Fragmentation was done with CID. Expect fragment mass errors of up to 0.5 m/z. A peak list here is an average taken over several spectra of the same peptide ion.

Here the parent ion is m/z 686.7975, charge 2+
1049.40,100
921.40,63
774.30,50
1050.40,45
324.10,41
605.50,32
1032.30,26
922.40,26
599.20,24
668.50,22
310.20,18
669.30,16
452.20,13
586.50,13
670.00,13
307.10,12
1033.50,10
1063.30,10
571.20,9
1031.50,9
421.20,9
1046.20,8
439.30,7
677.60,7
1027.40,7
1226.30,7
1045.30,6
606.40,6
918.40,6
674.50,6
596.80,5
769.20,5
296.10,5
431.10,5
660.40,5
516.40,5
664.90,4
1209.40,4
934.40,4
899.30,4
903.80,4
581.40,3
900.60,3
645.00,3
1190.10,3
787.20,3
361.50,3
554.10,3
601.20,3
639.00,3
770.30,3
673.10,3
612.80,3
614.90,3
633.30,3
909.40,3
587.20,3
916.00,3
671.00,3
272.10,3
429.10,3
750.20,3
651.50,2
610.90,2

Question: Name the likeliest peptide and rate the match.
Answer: YC[Carbamidomethyl]QFSTFEYK
Posterior probability: 0.99
Other possibilities: nothing close

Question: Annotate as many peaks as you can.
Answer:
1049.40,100 [y8]
921.40,63 [y7]
774.30,50 [y6]
1050.40,45 [y8 isotope]
324.10,41 [b2]
605.50,32 [y9 2+]
1032.30,26 [unassigned]
922.40,26 [y7 isotope]
599.20,24 [b4]
668.50,22 [unassigned]
310.20,18 [y2]
669.30,16 [unassigned]
452.20,13 [b3]
586.50,13 [y4]
670.00,13 [unassigned]
307.10,12 [b2-NH3]
1033.50,10 [unassigned]
1063.30,10 [b8]
571.20,9 [a4]
1031.50,9 [y8-H2O]
421.20,9 [y3-H2O]
1046.20,8 [unassigned]
439.30,7 [y3]
677.60,7 [unassigned]
1027.40,7 [unassigned]
1226.30,7 [unassigned]
1045.30,6 [b8-H2O]
606.40,6 [unassigned]
918.40,6 [unassigned]
674.50,6 [unassigned]
596.80,5 [unassigned]
769.20,5 [b6-H2O]
296.10,5 [a2]
431.10,5 [unassigned]
660.40,5 [unassigned]
516.40,5 [unassigned]
664.90,4 [unassigned]
1209.40,4 [unassigned]
934.40,4 [b7]
899.30,4 [unassigned]
903.80,4 [unassigned]
581.40,3 [unassigned]
900.60,3 [unassigned]
645.00,3 [unassigned]
1190.10,3 [unassigned]
787.20,3 [b6]
361.50,3 [unassigned]
554.10,3 [unassigned]
601.20,3 [unassigned]
639.00,3 [unassigned]
770.30,3 [unassigned]
673.10,3 [unassigned]
612.80,3 [unassigned]
614.90,3 [unassigned]
633.30,3 [unassigned]
909.40,3 [unassigned]
587.20,3 [unassigned]
916.00,3 [unassigned]
671.00,3 [unassigned]
272.10,3 [unassigned]
429.10,3 [unassigned]
750.20,3 [unassigned]
651.50,2 [unassigned]
610.90,2 [unassigned]